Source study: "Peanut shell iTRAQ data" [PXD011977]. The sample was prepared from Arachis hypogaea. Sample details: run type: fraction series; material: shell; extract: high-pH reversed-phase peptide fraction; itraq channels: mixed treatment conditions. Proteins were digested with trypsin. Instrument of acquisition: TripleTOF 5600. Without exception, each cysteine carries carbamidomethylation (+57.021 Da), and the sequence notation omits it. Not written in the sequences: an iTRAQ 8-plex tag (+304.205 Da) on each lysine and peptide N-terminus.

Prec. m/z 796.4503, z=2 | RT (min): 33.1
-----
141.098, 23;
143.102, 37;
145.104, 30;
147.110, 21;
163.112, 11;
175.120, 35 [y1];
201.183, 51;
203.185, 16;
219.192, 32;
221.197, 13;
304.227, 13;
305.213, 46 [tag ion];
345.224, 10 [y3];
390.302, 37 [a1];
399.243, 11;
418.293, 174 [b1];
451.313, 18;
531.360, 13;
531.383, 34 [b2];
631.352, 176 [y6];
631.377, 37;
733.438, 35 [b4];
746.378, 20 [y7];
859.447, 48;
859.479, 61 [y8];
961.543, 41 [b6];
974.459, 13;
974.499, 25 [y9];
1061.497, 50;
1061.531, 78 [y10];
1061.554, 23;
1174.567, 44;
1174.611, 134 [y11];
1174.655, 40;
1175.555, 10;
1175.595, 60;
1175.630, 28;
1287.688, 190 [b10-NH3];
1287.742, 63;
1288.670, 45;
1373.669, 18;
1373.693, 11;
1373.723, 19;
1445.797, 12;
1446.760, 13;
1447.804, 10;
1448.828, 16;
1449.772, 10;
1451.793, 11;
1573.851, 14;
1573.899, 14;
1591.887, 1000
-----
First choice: ILSDIDSQAGLR
P(correct): 50%
Next best: LLSDIDSQAGLR, 50%